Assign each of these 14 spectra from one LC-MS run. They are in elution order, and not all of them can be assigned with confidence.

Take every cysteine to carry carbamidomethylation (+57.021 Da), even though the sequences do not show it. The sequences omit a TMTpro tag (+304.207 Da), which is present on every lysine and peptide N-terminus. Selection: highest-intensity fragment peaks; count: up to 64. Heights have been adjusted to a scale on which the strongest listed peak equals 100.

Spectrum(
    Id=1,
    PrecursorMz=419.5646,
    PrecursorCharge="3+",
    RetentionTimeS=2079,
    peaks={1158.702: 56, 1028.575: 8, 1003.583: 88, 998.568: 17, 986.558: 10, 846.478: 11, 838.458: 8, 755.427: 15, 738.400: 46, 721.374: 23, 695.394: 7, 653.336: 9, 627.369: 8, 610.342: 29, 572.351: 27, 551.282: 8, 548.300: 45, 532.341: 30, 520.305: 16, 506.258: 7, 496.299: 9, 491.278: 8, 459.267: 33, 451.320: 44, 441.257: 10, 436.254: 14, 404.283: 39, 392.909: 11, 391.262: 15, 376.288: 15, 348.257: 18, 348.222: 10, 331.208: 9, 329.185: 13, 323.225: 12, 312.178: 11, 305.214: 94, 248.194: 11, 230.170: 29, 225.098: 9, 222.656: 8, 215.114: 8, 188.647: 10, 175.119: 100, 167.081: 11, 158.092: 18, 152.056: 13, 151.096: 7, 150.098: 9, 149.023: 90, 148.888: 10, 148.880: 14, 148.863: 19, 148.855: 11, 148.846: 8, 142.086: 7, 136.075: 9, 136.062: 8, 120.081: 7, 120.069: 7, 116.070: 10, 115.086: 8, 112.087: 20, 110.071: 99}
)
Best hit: VQNS[+79.9663]LRR (toss-up, 45%)
Neutral mass: 1255.672 Da
Fragment matches:
immonium R-17	112.087
y(1)-17	158.092
y(1)	175.119
y(3)(2+)	222.656
whole tag	305.214
a(1)	376.288
b(1)	404.283
b(2)	532.341
y(5)-98	627.369
y(6)-98	755.427

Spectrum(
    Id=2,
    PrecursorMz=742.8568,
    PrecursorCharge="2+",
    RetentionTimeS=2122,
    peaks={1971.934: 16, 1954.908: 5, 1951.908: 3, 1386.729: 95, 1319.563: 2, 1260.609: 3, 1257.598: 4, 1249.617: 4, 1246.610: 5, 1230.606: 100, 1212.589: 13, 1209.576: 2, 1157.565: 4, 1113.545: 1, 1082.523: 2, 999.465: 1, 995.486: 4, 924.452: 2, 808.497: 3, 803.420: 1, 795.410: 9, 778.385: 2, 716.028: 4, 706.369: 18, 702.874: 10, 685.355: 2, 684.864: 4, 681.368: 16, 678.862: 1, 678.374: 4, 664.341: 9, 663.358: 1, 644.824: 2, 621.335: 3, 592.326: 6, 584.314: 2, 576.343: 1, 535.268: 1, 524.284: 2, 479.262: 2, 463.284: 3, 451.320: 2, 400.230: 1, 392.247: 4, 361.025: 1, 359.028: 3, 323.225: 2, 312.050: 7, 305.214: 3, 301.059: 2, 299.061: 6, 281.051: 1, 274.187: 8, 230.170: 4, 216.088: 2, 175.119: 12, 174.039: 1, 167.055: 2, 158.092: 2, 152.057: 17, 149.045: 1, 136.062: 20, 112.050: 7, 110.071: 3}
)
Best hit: SAENPPSGS[+79.9663]VR (very likely, 85%); else SAENPPS[+79.9663]GSVR (long shot, 15%)
Positional isomers that this scan does not fully resolve.
Matched intensity: 20%; Bond coverage: 7 of 10; Neutral mass: 1483.699 Da
Fragment matches under the best match:
y(1)-17	158.092
y(1)	175.119
y(2)	274.187
whole tag	305.214
b(1)	392.247
y(4)-98	400.230
b(2)	463.284
y(6)-98	584.314
b(3)	592.326
a(4)	678.374
y(7)-98	681.368
b(4)	706.369
y(8)-98	795.410
b(5)	803.420
y(9)-98	924.452
y(10)-98	995.486
b(9)-98	1113.545

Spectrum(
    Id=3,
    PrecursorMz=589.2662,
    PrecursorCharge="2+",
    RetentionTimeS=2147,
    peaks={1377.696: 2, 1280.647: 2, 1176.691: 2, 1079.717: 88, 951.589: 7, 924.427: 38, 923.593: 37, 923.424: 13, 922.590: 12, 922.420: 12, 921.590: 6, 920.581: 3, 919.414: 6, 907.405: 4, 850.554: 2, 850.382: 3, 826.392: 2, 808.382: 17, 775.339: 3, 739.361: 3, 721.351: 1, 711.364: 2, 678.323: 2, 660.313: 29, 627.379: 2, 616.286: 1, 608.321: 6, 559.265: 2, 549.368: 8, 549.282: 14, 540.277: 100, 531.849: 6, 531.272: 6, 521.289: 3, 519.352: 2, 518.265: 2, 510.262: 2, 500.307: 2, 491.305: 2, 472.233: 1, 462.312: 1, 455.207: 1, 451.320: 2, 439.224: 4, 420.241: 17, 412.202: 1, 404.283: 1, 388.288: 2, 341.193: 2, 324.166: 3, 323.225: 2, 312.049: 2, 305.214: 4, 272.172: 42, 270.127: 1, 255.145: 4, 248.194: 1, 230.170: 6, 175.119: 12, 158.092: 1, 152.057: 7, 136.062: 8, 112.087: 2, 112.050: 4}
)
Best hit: no peptide assigned
Neutral mass: 1176.518 Da

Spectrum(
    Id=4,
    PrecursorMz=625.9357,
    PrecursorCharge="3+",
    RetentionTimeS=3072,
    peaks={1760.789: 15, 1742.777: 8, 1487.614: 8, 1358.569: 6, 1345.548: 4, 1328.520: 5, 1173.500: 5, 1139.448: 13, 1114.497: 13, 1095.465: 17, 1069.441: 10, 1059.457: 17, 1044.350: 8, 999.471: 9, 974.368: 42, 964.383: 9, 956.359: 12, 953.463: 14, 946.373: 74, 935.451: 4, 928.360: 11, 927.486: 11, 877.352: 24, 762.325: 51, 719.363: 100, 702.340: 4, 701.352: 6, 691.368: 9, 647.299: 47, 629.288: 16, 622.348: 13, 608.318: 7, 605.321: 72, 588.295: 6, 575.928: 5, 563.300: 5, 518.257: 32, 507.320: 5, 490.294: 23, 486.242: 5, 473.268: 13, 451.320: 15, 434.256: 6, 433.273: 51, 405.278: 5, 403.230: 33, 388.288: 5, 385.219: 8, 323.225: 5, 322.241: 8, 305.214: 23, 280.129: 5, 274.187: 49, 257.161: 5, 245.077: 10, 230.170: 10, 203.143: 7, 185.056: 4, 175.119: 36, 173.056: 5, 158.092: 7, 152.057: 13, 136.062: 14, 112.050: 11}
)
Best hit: QGDNIS[+79.9663]DDEDEVR (near certain, 99%)
Matched intensity: 68%; Bond coverage: 12 of 12; Neutral mass: 1874.785 Da
Fragment matches:
y(1)-17	158.092
internal GD	173.056
y(1)	175.119
internal DE	245.077
y(2)-17	257.161
y(2)	274.187
whole tag	305.214
y(3)-18	385.219
y(3)	403.230
a(1)	405.278
b(1)	433.273
b(2)-17	473.268
b(2)	490.294
y(4)	518.257
b(3)-17	588.295
b(3)	605.321
y(5)-18	629.288
y(5)	647.299
a(4)	691.368
b(4)-18	701.352
b(4)-17	702.340
b(4)	719.363
y(6)	762.325
y(7)	877.352
y(8)-98	946.373
y(8)	1044.350
y(9)-98	1059.457
y(10)-98	1173.500
y(12)-98	1345.548

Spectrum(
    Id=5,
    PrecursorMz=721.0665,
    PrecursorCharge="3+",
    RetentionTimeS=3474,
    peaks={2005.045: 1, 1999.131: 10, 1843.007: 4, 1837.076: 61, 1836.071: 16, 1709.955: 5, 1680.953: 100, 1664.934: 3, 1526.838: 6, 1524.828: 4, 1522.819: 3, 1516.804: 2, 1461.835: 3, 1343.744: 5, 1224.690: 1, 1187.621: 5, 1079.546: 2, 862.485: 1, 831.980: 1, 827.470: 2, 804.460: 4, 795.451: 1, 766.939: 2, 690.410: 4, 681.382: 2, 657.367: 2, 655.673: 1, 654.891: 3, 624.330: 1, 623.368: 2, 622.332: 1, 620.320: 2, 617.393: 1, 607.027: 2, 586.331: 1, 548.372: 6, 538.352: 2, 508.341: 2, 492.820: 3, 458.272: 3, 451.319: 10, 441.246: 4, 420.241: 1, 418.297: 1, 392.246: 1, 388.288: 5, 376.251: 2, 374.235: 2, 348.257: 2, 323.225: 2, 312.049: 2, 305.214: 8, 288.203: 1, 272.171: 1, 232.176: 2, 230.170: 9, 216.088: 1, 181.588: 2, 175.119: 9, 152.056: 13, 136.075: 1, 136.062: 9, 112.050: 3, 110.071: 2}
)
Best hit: SAATLITHPFHVIT[+79.9663]LR (long shot, 25%)
Neutral mass: 2160.178 Da
Fragment matches:
immonium H	110.071
y(1)	175.119
y(2)	288.203
whole tag	305.214
b(1)	392.246
y(5)	681.382
b(10)	1343.744
y(12)	1526.838

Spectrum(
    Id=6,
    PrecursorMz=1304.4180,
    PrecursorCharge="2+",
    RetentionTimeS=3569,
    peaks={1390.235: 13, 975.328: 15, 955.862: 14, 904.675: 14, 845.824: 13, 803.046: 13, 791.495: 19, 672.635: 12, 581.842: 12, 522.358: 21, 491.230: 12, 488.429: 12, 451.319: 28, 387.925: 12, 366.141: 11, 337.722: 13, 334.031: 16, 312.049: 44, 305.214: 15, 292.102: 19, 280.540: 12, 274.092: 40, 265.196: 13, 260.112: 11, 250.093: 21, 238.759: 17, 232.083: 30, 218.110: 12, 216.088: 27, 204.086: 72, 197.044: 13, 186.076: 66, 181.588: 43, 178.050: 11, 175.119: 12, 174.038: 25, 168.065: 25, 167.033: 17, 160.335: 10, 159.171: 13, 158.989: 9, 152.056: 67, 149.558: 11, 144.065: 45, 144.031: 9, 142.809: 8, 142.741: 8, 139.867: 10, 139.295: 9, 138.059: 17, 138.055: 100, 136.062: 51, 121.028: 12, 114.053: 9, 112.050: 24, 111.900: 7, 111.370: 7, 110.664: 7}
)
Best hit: no confident match
Neutral mass: 2606.821 Da

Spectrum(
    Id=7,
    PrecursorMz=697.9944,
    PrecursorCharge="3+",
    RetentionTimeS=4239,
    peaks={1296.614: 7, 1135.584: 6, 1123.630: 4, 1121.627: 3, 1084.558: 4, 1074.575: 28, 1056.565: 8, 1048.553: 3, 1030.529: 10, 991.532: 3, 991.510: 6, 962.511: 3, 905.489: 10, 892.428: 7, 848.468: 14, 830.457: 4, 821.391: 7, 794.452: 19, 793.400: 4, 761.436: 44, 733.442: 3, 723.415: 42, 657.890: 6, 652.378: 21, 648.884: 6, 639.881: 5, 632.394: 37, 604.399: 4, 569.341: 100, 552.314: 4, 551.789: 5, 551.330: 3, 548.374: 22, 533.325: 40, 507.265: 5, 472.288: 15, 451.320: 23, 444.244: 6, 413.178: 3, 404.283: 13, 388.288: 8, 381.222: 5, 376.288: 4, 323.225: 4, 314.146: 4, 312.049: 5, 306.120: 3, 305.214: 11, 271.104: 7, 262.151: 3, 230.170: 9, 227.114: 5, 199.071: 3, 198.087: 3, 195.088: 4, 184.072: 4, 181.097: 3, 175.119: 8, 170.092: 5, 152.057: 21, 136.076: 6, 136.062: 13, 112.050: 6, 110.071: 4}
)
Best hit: VEVESGGS[+79.9663]AAAT[+79.9663]PPLSR (near certain, 99%)
Matched intensity: 59%; Bond coverage: 13 of 16; Neutral mass: 2090.961 Da
Fragment matches:
y(1)	175.119
y(2)	262.151
whole tag	305.214
a(1)	376.288
b(1)	404.283
y(4)	472.288
b(2)	533.325
y(5)-18	551.330
y(5)-17	552.314
y(5)	569.341
a(3)	604.399
b(3)	632.394
y(6)-98	652.378
y(7)-98	723.415
a(4)	733.442
b(4)	761.436
y(8)-98	794.452
y(7)	821.391
b(5)-18	830.457
b(5)	848.468
y(8)	892.428
b(6)	905.489
b(7)	962.511

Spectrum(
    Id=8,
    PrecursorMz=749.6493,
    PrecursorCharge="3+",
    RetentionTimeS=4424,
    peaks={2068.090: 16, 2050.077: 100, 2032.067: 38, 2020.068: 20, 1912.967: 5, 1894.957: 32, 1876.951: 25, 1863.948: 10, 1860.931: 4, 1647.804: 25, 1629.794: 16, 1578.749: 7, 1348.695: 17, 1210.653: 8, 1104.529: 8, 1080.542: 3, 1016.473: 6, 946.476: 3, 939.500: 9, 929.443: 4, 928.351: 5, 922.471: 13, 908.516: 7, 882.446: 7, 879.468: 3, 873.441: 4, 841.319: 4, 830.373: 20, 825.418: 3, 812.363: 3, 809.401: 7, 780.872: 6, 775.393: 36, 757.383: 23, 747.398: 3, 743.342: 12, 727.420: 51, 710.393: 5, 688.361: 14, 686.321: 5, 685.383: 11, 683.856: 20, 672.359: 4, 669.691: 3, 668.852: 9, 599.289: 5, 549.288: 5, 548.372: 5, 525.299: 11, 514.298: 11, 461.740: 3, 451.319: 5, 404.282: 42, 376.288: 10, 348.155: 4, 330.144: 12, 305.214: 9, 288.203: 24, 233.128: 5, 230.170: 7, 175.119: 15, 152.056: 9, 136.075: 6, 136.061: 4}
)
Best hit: GYYSPYSVSGSGS[+79.9663]TAGS[+79.9663]R (long shot, 15%); else GYYSPYSVSGS[+79.9663]GSTAGS[+79.9663]R (long shot, 15%); else GYYSPYSVSGS[+79.9663]GS[+79.9663]TAGSR (long shot, 15%); else GYYSPYSVSGSGS[+79.9663]T[+79.9663]AGSR (long shot, 10%)
Positional isomers that this scan does not fully resolve.
Neutral mass: 2245.926 Da
Fragment matches under the best match:
immonium Y	136.075
y(1)	175.119
whole tag	305.214
b(2)	525.299
b(3)	688.361
a(4)	747.398
b(4)-18	757.383
b(4)	775.393
y(9)-98	841.319
y(10)-98	928.351
b(7)-18	1104.529
b(13)-98	1578.749

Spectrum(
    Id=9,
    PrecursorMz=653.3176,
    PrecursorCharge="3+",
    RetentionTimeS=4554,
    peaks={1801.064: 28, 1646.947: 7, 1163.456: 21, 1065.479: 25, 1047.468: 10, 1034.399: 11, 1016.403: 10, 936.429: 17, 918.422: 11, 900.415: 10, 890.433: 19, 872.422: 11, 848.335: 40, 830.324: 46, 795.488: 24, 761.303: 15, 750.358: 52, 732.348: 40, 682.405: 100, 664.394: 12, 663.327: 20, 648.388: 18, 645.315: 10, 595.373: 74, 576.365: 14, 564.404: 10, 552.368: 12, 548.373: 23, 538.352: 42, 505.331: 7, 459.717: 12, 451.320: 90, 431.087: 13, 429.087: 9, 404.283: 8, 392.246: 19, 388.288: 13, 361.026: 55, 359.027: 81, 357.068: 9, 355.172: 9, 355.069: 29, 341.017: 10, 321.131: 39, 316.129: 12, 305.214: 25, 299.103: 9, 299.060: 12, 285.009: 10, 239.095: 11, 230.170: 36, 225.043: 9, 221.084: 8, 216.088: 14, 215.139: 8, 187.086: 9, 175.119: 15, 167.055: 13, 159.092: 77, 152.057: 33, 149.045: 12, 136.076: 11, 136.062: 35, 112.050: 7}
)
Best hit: SS[+79.9663]SDSWELSGSK (toss-up, 55%); else SSS[+79.9663]DSWELSGSK (toss-up, 40%)
Positional isomers that this scan does not fully resolve.
Neutral mass: 1956.931 Da
Fragment matches under the best match:
immonium W	159.092
whole tag	305.214
internal WE	316.129
b(1)	392.246
y(1)	451.320
y(2)	538.352
y(3)	595.373
b(4)-98	663.327
y(4)-18	664.394
y(4)	682.405
b(5)-98	750.358
b(4)	761.303
y(5)	795.488
b(5)-18	830.324
b(5)	848.335
b(6)-98	936.429
b(6)-18	1016.403
b(7)-98	1065.479
b(7)	1163.456

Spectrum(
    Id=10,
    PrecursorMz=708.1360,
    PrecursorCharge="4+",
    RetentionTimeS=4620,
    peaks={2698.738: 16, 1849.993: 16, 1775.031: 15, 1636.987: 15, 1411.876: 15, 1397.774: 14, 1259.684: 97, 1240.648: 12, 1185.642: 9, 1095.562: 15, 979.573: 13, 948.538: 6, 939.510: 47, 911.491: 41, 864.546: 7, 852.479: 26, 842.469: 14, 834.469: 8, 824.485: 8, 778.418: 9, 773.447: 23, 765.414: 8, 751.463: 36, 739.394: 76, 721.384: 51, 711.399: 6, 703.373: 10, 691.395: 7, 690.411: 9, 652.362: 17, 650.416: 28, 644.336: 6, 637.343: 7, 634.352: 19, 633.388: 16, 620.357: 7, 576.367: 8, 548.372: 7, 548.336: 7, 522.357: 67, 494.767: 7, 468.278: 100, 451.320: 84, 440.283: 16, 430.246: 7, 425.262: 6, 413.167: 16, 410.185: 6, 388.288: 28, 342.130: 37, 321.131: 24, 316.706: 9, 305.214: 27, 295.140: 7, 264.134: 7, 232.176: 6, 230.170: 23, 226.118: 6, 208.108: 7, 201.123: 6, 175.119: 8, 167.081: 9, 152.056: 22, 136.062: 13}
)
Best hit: YPSSISSS[+79.9663]PQKDLTQAK (very likely, 85%); else YPSSISS[+79.9663]SPQKDLTQAK (long shot, 10%)
Positional isomers that this scan does not fully resolve.
Matched intensity: 57%; Bond coverage: 13 of 16; Neutral mass: 2828.515 Da
Fragment matches under the best match:
internal SI	201.123
internal PQ	226.118
whole tag	305.214
a(1)	440.283
y(1)	451.320
b(1)	468.278
y(2)	522.357
internal KD	548.336
y(3)-17	633.388
b(3)-18	634.352
y(3)	650.416
b(3)	652.362
a(4)	711.399
b(4)-18	721.384
b(4)	739.394
y(4)	751.463
internal PQKD	773.447
a(5)	824.485
b(5)-18	834.469
b(5)	852.479
y(5)	864.546
b(6)	939.510
y(6)	979.573
b(8)-98	1095.562
y(7)	1411.876
y(9)	1636.987

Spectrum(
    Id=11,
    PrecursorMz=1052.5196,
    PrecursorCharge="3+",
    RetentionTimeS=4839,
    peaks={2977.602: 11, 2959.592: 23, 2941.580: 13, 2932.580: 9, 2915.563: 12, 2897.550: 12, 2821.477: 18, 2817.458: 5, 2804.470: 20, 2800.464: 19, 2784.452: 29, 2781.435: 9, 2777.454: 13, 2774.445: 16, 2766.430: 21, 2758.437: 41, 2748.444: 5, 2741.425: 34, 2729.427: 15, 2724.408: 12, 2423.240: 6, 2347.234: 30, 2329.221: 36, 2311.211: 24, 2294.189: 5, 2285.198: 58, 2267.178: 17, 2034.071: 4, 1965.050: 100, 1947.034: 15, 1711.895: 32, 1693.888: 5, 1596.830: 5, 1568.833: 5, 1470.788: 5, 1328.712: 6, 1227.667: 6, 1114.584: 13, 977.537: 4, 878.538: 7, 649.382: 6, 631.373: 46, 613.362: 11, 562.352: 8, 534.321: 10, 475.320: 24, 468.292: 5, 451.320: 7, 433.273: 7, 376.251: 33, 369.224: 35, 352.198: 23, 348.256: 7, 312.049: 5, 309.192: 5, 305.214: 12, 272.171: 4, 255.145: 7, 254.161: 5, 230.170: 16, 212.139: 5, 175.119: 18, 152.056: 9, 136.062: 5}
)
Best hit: AVSS[+79.9663]PPTS[+79.9663]PRPGSAATISSSASNIVPPR (likely, 65%); else AVSSPPT[+79.9663]S[+79.9663]PRPGSAATISSSASNIVPPR (long shot, 30%)
Positional isomers that this scan does not fully resolve.
Neutral mass: 3154.537 Da
Fragment matches under the best match:
y(1)	175.119
y(2)-18	254.161
y(2)-17	255.145
y(2)	272.171
whole tag	305.214
a(1)	348.256
y(3)-17	352.198
y(3)	369.224
b(1)	376.251
y(4)	468.292
b(2)	475.320
b(3)	562.352
b(4)-98	631.373
y(11)	1114.584
y(12)	1227.667
y(13)	1328.712
y(15)	1470.788
y(17)-18	1596.830
y(18)-18	1693.888
y(18)	1711.895
y(20)-18	1947.034
y(20)	1965.050
y(21)-98	2034.071
y(24)-98	2329.221

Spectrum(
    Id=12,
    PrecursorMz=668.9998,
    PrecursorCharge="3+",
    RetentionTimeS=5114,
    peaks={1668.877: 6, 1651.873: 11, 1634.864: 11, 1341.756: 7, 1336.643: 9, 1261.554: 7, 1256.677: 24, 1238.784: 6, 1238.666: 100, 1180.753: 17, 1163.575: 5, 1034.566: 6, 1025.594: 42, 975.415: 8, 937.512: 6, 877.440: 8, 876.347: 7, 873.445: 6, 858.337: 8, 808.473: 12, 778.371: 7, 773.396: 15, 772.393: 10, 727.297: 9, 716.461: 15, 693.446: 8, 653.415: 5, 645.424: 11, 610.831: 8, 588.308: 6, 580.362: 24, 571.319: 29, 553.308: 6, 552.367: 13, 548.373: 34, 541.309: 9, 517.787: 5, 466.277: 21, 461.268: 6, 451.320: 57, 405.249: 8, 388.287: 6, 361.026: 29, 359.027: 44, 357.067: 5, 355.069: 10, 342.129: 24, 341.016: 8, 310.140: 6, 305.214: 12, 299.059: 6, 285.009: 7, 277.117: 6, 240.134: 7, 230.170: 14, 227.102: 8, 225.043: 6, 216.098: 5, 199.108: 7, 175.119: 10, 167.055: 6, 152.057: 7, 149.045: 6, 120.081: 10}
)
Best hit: GS[+79.9663]ESMVFETTTK (very likely, 90%); else GSES[+79.9663]MVFETTTK (long shot, 5%)
Positional isomers that this scan does not fully resolve.
Matched intensity: 19%; Bond coverage: 5 of 11; Neutral mass: 2003.978 Da
Fragment matches under the best match:
immonium F	120.081
whole tag	305.214
y(1)	451.320
y(2)	552.367
y(3)	653.415
b(4)-18	727.297
y(11)-98(2+)	773.396
b(5)-98	778.371
b(5)-18	858.337
b(5)	876.347
b(6)-98	877.440
b(6)	975.415

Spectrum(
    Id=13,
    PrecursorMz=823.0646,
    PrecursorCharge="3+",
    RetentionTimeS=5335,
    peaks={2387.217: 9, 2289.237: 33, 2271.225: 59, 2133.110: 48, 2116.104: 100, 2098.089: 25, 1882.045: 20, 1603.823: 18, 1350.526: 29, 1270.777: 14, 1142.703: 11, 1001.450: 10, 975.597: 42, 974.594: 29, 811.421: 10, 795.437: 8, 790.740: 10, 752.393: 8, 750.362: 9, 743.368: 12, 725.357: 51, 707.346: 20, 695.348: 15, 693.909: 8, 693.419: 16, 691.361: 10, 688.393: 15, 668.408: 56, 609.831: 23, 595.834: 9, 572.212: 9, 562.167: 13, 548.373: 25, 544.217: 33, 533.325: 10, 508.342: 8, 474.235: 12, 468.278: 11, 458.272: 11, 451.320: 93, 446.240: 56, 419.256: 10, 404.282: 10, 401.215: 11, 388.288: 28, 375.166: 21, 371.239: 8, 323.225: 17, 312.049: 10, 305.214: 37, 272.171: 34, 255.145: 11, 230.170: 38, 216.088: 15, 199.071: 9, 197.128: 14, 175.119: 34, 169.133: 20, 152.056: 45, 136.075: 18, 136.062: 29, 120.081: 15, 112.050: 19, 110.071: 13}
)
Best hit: YS[+79.9663]FSDDTKS[+79.9663]PLSVPR (toss-up, 60%); else YSFS[+79.9663]DDTKS[+79.9663]PLSVPR (long shot, 30%); else YS[+79.9663]FSDDT[+79.9663]KSPLSVPR (long shot, 5%)
Positional isomers that this scan does not fully resolve.
Neutral mass: 2466.172 Da
Fragment matches under the best match:
immonium F	120.081
immonium Y	136.075
y(1)	175.119
y(2)-17	255.145
y(2)	272.171
whole tag	305.214
y(3)	371.239
y(4)	458.272
b(1)	468.278
y(6)	668.408
b(6)-98	1001.450
y(9)-98	1270.777

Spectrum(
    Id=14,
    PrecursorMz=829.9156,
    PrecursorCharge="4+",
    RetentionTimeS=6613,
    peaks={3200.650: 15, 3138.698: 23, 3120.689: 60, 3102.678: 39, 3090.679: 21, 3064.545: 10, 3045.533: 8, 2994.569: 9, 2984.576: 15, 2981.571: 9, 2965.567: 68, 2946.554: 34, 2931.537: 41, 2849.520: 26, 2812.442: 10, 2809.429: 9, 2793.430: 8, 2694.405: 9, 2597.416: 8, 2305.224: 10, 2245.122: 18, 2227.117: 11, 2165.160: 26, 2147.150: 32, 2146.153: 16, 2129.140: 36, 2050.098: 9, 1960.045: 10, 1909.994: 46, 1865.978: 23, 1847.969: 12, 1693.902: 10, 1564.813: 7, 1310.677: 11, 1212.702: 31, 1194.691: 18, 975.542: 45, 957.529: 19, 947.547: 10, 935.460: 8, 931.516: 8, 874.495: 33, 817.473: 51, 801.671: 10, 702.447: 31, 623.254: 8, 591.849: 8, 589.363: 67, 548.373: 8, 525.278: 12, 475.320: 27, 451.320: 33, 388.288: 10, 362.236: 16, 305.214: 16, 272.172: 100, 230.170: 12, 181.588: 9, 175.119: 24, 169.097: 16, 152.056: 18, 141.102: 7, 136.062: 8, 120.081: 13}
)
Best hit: unidentified
Neutral mass: 3315.633 Da

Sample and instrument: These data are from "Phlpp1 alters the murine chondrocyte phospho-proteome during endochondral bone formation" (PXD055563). Species sampled: Mus musculus. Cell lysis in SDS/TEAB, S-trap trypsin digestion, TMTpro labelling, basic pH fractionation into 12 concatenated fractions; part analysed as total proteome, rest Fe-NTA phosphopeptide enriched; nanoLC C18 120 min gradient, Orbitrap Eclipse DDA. Sample details: material: chondrocytes; extract: phosphopeptide enriched (Fe-NTA); fraction: 06. Cleavage enzyme: trypsin.